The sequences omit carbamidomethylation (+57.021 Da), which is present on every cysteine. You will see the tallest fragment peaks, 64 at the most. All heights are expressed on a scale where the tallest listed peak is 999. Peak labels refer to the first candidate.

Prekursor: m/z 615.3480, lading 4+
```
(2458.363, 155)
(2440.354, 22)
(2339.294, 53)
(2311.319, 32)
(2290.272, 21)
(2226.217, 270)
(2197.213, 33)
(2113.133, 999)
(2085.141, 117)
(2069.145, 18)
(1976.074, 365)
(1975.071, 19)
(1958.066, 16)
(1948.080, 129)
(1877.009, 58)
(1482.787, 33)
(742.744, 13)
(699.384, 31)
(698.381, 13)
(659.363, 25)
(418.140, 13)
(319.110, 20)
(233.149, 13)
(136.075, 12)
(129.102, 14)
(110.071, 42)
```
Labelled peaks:
233.15 → y2 +LT
2290.27 → y20
1482.79 → b13
1877.01 → b17
1976.07 → b18 +V
659.36 → b18(3+)
2113.13 → b19 +H
2226.22 → b20 +L
742.74 → b20(3+)
2339.29 → b21 +L
1958.07 → b18-H2O
1948.08 → a18
2085.14 → a19
2311.32 → a21
2458.36 → precursor
110.07 → Imm-H
Top hit: APPRTQFSGLRRDLPPSVHLLT
Probability: 90%
Chemical formula: C110H180N34O30
Precursor mass error: +1.0 ppm
Share of listed intensity explained: 92%
Bond coverage: 7 of 21
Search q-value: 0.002
Protein match: Lysosomal alpha-mannosidase (MAN2B1, O00754)
Observed mass: 2457.363 Da
Order taken from the database: A1-P2, P3-D13, L14-S17

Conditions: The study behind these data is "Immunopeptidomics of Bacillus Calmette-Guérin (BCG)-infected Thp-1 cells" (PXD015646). The study looks for mycobacterial peptides presented by HLA molecules on THP-1 macrophages infected with BCG, to find new tuberculosis vaccine antigens. HLA class I (W6/32) peptides were eluted from infected cells under several conditions (live or heat-killed BCG, with or without IFN-gamma plus anti-IL10, harvested at 1 or 7 days). Each sample was split into two HPLC fraction pools. Conditions of this sample: organism: Homo sapiens infected with Mycobacterium bovis BCG; strain: THP-1; material: macrophage-like cells (PMA-differentiated); treatment: infection with BCG-GFP; extract: HLA class I-bound peptides (W6/32 immunoprecipitation); fraction: pooled odd HPLC fractions. The samples were not digested with a protease. The spectra were recorded on Orbitrap Fusion Lumos.